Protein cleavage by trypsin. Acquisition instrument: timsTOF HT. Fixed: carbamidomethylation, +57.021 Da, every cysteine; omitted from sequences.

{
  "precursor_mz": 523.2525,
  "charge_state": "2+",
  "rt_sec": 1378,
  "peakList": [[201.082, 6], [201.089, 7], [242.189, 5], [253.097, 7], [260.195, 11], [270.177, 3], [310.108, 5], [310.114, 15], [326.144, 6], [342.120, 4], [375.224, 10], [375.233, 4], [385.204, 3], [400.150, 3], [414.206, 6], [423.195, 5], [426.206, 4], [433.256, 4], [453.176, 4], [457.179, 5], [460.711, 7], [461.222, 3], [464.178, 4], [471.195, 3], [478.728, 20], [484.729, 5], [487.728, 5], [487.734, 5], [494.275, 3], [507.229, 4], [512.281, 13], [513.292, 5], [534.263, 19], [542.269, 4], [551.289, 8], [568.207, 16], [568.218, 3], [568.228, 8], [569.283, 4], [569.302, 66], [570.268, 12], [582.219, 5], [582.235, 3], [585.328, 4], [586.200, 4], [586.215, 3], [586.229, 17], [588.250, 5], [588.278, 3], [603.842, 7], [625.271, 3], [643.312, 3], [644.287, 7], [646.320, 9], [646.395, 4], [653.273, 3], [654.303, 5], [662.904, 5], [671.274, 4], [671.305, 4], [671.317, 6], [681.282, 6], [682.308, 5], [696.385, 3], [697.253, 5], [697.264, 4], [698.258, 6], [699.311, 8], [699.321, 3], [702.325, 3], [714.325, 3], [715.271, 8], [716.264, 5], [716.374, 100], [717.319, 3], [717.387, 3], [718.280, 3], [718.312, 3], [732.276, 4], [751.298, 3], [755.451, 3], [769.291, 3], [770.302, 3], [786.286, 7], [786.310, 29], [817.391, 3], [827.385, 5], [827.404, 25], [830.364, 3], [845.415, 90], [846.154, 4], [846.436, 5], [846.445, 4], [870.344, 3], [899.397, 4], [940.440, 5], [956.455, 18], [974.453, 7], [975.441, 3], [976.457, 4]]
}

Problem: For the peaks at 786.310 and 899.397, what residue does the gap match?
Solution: Spacing 113.087 -> leucine or isoleucine (L/I), residue mass 113.084.

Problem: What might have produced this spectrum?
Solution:
* AEEFGHDLK: almost certain

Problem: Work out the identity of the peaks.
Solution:
y6 716.37
y7 845.42
y5 569.30
b7 786.31
y7-H2O 827.40
y8-H2O²⁺ 478.73
y8-H2O 956.46
int GHD 310.11
y4 512.28
y2 260.20
y3 375.22
y5-H2O 551.29
y8 974.45
b2 201.09
y7-H2O²⁺ 414.21
y8²⁺ 487.73
y2-H2O 242.19
b6 671.27
b8 899.40
y4-H2O 494.28
b6-H2O 653.27

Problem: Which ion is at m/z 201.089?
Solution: m/z 201.089 is b2: the first 2 residues (AE), charge 1+.

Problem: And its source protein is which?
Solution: Bifunctional purine biosynthesis protein PurH (NEF87_001437, A0ABY6HNS5), residues 477 to 485.

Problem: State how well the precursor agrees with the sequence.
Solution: Calculated m/z: 523.2511; error: +2.7 ppm.